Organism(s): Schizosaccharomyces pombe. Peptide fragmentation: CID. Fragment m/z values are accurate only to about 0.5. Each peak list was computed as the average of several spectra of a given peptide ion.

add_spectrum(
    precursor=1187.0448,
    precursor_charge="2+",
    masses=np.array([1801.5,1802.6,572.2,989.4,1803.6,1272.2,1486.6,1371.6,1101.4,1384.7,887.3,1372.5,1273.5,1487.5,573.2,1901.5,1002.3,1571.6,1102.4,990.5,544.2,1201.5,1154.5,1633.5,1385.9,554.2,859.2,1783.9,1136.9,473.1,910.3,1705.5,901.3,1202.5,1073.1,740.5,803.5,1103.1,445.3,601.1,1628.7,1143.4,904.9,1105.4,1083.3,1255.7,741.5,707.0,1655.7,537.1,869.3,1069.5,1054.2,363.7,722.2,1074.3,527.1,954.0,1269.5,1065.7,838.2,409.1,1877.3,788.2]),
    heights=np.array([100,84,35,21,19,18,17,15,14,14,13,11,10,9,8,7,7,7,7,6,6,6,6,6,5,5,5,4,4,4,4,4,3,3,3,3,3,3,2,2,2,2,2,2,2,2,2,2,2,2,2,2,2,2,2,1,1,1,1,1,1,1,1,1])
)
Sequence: GHDYVPAFDVAPDWGSYTFTK (high)
Modifications: none
Elemental formula: C112H149N25O33
Calculated mass: 2372.0750 Da
Matched intensity: 42%
Cleavages seen: 9 of 20
Protein match: Elongation factor 1-gamma (tef3, P40921)
Location: 355-375
Protein's organism: Schizosaccharomyces pombe
Fragment annotation:
| m/z | ion |
|---|---|
| 803.5 | y7 |
| 989.4 | y8 |
| 1201.5 | y10 |
| 601.1 | y10^2 |
| 1371.6 | y12 |
| 1486.6 | y13 |
| 901.3 | y16^2 |
| 473.1 | b4 |
| 572.2 | b5 |
| 887.3 | b8 |
| 1002.3 | b9 |
| 1101.4 | b10 |
| 1269.5 | b12 |
| 1384.7 | b13 |
| 554.2 | b5-H2O |
| 722.2 | b7-H2O |
| 869.3 | b8-H2O |
| 1083.3 | b10-H2O |
| 1154.5 | b11-H2O |
| 544.2 | a5 |
| 859.2 | a8 |
| 573.2 | b5 13C |
| 990.5 | y8 13C |
| 1102.4 | b10 13C |
| 1202.5 | y10 13C |
| 1372.5 | y12 13C |
| 1487.5 | y13 13C |